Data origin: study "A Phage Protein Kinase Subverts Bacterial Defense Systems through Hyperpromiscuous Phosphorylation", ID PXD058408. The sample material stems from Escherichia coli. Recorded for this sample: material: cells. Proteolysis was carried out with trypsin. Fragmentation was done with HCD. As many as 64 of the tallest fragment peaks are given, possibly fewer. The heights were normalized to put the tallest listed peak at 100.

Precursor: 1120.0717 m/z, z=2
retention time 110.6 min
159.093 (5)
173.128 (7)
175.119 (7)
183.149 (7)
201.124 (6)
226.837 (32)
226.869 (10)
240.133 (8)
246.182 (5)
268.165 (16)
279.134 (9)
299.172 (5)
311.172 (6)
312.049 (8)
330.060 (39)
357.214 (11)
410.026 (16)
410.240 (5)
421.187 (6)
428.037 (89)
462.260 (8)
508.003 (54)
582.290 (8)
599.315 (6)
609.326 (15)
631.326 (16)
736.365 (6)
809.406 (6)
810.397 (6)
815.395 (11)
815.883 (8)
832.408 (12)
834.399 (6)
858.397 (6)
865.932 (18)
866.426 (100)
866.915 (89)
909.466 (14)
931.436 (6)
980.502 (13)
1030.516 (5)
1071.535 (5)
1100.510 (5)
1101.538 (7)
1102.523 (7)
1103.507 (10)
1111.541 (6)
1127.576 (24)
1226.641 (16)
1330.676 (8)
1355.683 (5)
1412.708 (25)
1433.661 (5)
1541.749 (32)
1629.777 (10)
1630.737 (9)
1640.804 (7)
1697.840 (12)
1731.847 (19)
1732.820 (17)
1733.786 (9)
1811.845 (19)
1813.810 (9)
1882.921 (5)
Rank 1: ATLAANGVEGEVFASNVFSEVK (99%)
Elemental formula: C99H155N25O34; Precursor mass error: +5.4 ppm; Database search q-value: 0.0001; Precursor neutral mass: 2238.129 Da; Order not fixed by the main ion series: A1-A4, A5-N6, S15-V17, S19-E20, V21-K22
Peak labels: 246.182 y(2); 268.165 b(3)-H2O; 357.214 b(4); 410.240 b(5)-H2O; 462.260 y(4); 582.290 b(7)-NH3; 599.315 b(7); 609.326 y(5); 810.397 b(9)-NH3; 909.466 y(8); 980.502 y(9); 1127.576 y(10); 1226.641 y(11); 1330.676 b(14); 1355.683 y(12); 1412.708 y(13); 1541.749 y(14); 1640.804 y(15); 1697.840 y(16); 1882.921 y(18)